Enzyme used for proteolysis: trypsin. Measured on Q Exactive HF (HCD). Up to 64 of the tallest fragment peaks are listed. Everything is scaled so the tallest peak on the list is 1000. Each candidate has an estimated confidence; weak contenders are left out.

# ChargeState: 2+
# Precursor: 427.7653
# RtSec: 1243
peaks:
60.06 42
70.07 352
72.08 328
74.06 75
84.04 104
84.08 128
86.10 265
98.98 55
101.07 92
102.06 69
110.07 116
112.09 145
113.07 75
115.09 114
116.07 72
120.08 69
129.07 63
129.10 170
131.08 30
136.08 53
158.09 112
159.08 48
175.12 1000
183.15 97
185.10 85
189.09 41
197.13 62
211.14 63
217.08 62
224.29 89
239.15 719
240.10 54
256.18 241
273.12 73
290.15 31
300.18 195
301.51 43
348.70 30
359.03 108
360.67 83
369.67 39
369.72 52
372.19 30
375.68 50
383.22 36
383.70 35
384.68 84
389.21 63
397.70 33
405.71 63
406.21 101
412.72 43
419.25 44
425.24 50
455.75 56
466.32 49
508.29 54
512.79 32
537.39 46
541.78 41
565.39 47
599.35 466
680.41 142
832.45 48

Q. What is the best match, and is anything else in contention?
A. VRPIVDR
Match confidence: very likely

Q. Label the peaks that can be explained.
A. 70.07 [immonium P], 72.08 [immonium V], 86.10 [immonium L/I], 112.09 [immonium R-NH3], 158.09 [y1-NH3], 175.12 [y1], 183.15 [internal-PI-CO], 211.14 [internal-PI], 239.15 [b2-NH3], 256.18 [b2], 273.12 [y2-NH3], 290.15 [y2], 300.18 [y5^2], 369.72 [y6-NH3^2], 372.19 [y3-NH3], 389.21 [y3], 419.25 [precursor-NH3^2], 425.24 [internal-PIVD], 466.32 [b4], 537.39 [a5], 565.39 [b5], 599.35 [y5], 680.41 [b6]

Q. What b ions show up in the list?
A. b2, b4, b5 and b6.

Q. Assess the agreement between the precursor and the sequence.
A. The computed m/z is 427.7640; the error is therefore +3.1 ppm.

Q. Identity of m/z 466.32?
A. The signal at m/z 466.32 is annotated b4: the first 4 residues (VRPI), charge 1+.